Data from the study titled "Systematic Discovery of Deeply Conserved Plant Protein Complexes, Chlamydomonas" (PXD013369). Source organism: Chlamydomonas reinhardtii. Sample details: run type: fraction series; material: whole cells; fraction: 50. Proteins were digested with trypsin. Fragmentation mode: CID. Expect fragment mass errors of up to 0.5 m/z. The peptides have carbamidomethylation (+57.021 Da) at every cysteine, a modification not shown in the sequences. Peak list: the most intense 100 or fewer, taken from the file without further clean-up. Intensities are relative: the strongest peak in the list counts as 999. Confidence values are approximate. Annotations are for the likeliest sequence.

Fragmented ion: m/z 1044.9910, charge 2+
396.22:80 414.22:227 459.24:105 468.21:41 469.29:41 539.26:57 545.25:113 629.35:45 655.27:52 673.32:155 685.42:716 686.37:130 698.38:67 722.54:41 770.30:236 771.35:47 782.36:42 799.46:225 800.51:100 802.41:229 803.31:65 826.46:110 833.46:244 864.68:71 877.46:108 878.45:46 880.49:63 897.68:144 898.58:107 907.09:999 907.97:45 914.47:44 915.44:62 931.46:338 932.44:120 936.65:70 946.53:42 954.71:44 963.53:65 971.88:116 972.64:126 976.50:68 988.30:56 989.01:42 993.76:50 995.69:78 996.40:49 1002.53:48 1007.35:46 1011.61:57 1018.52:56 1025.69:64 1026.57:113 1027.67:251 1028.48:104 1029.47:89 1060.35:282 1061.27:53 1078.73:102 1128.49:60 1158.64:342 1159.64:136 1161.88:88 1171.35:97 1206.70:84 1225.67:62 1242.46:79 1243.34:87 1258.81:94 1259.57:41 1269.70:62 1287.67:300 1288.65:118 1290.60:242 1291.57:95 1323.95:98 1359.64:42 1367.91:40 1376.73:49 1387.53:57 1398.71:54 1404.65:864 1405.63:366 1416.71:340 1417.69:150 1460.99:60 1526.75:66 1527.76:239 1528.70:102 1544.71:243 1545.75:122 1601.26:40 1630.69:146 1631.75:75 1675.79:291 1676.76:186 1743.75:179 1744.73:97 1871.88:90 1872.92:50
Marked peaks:
- y4, 459.24
- y6 +PE, 685.42
- y7 +N, 799.46
- y8 +F, 946.53
- y10 +DP, 1158.64
- y11 +E, 1287.67
- y12 +E, 1416.71
- y13 +Q, 1544.71
- y14 +M, 1675.79
- y15^2 +H, 907.09
- b3 +LYH, 414.22
- b4 +M, 545.25
- b5 +Q, 673.32
- b6 +E, 802.41
- b7 +E, 931.46
- b10 +DPF, 1290.60
- b11 +N, 1404.65
- b13 +PE, 1630.69
- b14 +L, 1743.75
- b15 +Q, 1871.88
- y7-NH3, 782.36
- y9-H2O, 1025.69
- y9-NH3, 1026.57
- y11-H2O, 1269.70
- y12-H2O, 1398.71
- y13-H2O, 1526.75
- y13-NH3, 1527.76
- b3-H2O, 396.22
- b5-H2O, 655.27
- b7-NH3, 914.47
- b11-NH3, 1387.53
- a8, 1018.52
- y6+i, 686.37
- y7+i, 800.51
- b6+i, 803.31
- b7+i, 932.44
- y10+i, 1159.64
- y11+i, 1288.65
- b10+i, 1291.57
- b11+i, 1405.63
- y12+i, 1417.69
- y13-NH3+i, 1528.70
- y13+i, 1545.75
- b13+i, 1631.75
- y14+i, 1676.76
- b14+i, 1744.73
- b15+i, 1872.92
Sequence: LYHMQEEDPFNPELQAK (99%)
PTMs: none | Formula: C93H137N23O30S | Monoisotopic mass: 2087.9622 Da | Matched intensity: 67% | Bonds covered: 12 of 16